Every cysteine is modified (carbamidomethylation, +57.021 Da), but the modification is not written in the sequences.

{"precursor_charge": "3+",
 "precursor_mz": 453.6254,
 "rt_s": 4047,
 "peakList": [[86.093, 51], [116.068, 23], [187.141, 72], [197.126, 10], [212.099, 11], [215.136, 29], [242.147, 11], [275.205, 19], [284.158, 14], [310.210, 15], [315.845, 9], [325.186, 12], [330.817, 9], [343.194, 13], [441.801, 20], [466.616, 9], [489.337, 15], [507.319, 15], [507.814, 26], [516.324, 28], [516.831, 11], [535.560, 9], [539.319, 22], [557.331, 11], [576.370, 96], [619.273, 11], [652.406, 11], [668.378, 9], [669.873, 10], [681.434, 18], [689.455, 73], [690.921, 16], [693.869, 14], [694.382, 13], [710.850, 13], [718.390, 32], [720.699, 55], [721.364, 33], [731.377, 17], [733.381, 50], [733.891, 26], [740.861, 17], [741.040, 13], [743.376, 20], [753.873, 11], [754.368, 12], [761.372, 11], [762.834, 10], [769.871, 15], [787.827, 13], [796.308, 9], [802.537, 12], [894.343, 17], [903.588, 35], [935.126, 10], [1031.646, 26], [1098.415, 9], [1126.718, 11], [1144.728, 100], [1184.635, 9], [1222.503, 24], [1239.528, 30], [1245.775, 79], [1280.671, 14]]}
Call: LTIQTIISTLKK, 0.99
Theoretical neutral mass: 1357.8545 Da
Error: -0.1 ppm
Intensity explained: 50%
From protein: TATA-box-binding protein (tbp, A0A1N5TCU6)
Organism: Cuniculiplasma divulgatum
Order not shown by the fragments: T9-L10
Explained peaks:
y2: 275.205
y4: 489.337
y5: 576.370
y6: 689.455
y7: 802.537
y8: 903.588
y9: 1031.646
y9++: 516.324
y10: 1144.728
y11: 1245.775
b2: 215.136
b5: 557.331
y9-H2O++: 507.319
y9-NH3++: 507.814
y10-H2O: 1126.718
b2-H2O: 197.126
b3-H2O: 310.210
b5-H2O: 539.319
b6-H2O: 652.406
a2: 187.141
internal TIQ-H2O: 325.186
internal TIQ: 343.194

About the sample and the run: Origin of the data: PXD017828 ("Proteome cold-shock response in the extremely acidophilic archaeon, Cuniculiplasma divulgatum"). Sample from Cuniculiplasma divulgatum. Enzyme: trypsin.